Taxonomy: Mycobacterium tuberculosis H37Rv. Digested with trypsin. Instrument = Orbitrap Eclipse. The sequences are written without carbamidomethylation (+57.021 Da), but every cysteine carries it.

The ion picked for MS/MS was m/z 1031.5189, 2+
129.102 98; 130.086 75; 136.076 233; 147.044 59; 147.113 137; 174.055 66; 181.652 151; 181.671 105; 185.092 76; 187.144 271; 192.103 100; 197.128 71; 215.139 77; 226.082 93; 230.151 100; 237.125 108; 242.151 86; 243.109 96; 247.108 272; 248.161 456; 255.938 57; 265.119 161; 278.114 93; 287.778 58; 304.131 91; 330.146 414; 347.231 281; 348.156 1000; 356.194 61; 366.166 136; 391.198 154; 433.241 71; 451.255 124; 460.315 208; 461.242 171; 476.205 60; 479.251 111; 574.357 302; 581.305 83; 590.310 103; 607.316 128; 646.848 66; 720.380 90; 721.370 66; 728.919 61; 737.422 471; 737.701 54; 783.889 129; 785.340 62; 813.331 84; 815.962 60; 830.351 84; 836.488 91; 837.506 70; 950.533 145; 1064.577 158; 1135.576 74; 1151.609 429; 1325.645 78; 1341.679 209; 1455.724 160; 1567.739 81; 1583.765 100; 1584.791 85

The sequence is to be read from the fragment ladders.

Precursor m/z 1031.5189, charge 2+, neutral mass 2061.023 Da.

Stepping through the y ions from the C-terminus, beginning from water plus a proton (19.018):
y1 147.113: +128.095 = K
y2 248.161: +101.048 = T
y3 347.231: +99.070 = V
y4 460.315: +113.084 = L/I
y5 574.357: +114.042 = N
y6 737.422: +163.065 = Y
y7 836.488: +99.066 = V
y8 950.533: +114.045 = N
y9 1064.577: +114.044 = N
y10 1151.609: +87.032 = S
y11 1341.679: +190.070 = W(+3.99)
y12 1455.724: +114.045 = N
Gap from the last y ion to MH+: 606.31 = a stretch of undetermined residues

b series, N-terminal end first, starting from the mass of a proton (1.007):
b2 265.119: +264.112 = maybe T + Y; order not shown
b3 366.166: +101.047 = T
b4 479.251: +113.085 = L/I
b5 607.316: +128.065 = Q

Combined: [264.112]TLQNW[+3.9949]SNNVYNLVTK. These steps give only the mass of each gap. Any L could be I.

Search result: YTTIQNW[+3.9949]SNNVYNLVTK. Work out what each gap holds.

YT weighs 264.111, for the gap of 264.112.
Its calculated mass is 2061.017 Da, and the precursor gives 2061.023.

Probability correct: 0.90
Fragment assignments: y1-H2O 129.102 | y1-NH3 130.086 | imm Y 136.076 | y1 147.113 | TI-CO internal 187.144 | TI-H2O internal 197.128 | TI internal 215.139 | y2-H2O 230.151 | a2 237.125 | IQ internal 242.151 | QN internal 243.109 | b2-H2O 247.108 | y2 248.161 | b2 265.119 | W[+3.9949]S internal 278.114 | y3 347.231 | b3-H2O 348.156 | IQN internal 356.194 | b3 366.166 | YNL internal 391.198 | a4 451.255 | y4 460.315 | b4-H2O 461.242 | b4 479.251 | y5 574.357 | b5 607.316 | y6 737.422 | y13-NH3²⁺ 783.889 | y7 836.488 | y8 950.533 | y9 1064.577 | y10 1151.609 | y11 1341.679 | y12 1455.724